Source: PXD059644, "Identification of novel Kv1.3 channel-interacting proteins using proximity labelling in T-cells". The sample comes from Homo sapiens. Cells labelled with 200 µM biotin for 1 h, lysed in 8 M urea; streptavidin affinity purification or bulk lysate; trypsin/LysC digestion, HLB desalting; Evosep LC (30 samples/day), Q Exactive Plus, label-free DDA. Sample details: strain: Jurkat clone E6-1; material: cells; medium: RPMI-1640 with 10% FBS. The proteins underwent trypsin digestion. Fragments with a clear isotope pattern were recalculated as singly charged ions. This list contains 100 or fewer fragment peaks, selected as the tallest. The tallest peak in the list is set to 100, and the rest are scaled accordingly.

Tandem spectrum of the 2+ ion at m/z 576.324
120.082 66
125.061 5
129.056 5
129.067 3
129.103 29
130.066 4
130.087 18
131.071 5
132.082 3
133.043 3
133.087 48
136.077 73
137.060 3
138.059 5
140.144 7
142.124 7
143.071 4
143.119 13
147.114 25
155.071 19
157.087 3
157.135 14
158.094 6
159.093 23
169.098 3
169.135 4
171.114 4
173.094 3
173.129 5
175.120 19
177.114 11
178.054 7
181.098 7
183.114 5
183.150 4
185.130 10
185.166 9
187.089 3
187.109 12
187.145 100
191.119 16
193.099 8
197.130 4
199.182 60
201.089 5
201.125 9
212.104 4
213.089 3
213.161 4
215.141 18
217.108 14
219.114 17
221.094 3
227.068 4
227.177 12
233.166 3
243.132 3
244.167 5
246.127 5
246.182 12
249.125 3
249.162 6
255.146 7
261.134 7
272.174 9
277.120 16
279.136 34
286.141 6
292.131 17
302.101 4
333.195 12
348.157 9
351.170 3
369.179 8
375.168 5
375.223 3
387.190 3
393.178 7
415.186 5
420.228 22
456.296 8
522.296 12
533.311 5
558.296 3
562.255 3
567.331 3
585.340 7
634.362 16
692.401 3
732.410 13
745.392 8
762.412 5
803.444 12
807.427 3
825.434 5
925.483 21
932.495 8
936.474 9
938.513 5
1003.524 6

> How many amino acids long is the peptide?
9 residues in total.

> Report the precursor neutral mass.
Neutral mass: 1150.633 Da; formula: (m/z − 1.00728) × 2.

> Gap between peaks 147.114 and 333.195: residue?
Gap of 186.081 observed, consistent with residue mass 186.079 for tryptophan (W).

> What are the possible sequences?
  LIYQTLSWK - 99%

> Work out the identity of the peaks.
147.11 [y1+]; 333.20 [y2+]; 420.23 [y3+]; 533.31 [y4+]; 634.36 [y5+]; 925.48 [y7+]; 227.18 [b2+]; 129.10 [y1-H2O+]; 130.09 [y1-NH3+]; 745.39 [y6-NH3+]; 199.18 [a2+]; 567.33 [p-H2O++]; 375.17 [internal YQT-H2O]; 393.18 [internal YQT]; 136.08 [imm Y]; 159.09 [imm W]

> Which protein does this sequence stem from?
Poly(A)-specific ribonuclease PARN (PARN, O95453), residues 212 to 220.

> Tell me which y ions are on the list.
y1, y2, y3, y4, y5 and y7.